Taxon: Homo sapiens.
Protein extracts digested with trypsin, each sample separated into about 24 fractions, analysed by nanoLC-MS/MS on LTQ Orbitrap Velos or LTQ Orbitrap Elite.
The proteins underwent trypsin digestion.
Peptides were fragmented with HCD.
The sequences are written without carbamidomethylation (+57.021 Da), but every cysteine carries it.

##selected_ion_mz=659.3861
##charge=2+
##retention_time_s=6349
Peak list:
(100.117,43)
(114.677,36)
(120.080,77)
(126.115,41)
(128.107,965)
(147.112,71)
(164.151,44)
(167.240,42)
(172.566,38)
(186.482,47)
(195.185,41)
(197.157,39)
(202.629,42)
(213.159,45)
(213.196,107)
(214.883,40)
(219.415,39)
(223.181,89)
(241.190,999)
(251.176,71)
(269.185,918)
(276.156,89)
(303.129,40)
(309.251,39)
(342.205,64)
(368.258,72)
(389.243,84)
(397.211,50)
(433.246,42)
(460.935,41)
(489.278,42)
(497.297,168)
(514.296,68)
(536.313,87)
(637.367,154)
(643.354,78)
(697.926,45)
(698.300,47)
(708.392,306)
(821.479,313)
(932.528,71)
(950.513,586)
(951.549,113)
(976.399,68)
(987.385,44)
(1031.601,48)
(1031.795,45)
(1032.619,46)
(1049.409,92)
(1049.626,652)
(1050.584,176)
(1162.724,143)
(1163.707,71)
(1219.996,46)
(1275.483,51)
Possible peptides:
#1 (ac)-ILVELATFLEK (99%)
Modifications: acetylation on the N-terminus; Elemental formula: C63H104N12O18; Calculated mass: 1316.7592 Da; Precursor error: -1.1 ppm; Explained intensity: 65%; Bond coverage: 9 of 10; Source protein: Myoferlin (MYOF, Q9NZM1); Taxon: Homo sapiens; Observed mass: 1316.758 Da
Peak identities: 147.112 is y1 +K | 276.156 is y2 +E | 389.243 is y3 +L | 536.313 is y4 +F | 637.367 is y5 +T | 708.392 is y6 +A | 821.479 is y7 +L | 950.513 is y8 +E | 269.185 is b2 +(ac)-IL | 368.258 is b3 +V | 497.297 is b4 +E | 251.176 is b2-H2O | 128.107 is a1 | 241.190 is a2 | 213.159 is int(LV) | 342.205 is int(LVE) | 433.246 is int(LATF) | 120.080 is immonium F